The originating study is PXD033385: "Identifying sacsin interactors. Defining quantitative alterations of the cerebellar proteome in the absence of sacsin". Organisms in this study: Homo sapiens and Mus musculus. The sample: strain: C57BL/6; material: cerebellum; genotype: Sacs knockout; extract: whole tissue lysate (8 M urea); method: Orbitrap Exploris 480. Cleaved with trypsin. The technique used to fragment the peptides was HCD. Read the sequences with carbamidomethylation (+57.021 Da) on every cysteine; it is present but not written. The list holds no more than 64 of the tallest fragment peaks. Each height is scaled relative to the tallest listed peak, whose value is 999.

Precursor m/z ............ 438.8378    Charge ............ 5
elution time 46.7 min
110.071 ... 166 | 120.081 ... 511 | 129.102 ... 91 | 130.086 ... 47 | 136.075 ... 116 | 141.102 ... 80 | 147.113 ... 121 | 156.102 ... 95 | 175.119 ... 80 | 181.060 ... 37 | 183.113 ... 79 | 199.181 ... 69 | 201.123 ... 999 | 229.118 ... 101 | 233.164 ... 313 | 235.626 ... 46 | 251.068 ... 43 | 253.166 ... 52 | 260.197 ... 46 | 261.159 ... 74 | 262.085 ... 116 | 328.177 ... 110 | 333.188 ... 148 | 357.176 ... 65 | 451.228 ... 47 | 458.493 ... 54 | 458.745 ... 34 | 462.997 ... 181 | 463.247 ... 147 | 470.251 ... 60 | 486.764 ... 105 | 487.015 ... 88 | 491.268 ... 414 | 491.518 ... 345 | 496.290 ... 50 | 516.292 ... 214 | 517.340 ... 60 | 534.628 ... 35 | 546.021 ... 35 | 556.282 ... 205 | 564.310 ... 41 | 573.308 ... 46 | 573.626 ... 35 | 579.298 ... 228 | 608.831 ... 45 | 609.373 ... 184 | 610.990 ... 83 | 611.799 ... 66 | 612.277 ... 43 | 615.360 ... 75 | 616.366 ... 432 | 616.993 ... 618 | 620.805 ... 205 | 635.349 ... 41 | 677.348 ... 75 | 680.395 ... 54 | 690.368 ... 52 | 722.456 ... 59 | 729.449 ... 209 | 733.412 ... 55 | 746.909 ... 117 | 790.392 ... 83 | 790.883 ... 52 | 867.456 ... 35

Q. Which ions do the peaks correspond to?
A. 110.071 [imm. H], 175.119 [y1], 201.123 [a2], 229.118 [b2], 235.626 [y4^2+], 328.177 [y8^3+], 333.188 [y3], 470.251 [y4], 496.290 [internal-LRPE], 556.282 [y9^2+], 579.298 [y14^3+], 611.799 [y10-18^2+], 616.993 [y15^3+], 620.805 [y10^2+], 677.348 [y11^2+], 790.392 [y13^2+]

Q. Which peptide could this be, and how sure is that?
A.
1. DILLRPELEELRNEHSAR	99%
Further peaks fit a co-eluting peptide: EHALLAYTLGVK [z=3] - 147.113 [y1], 451.228 [b4], 564.310 [b5], 635.349 [b6], 680.395 [y6]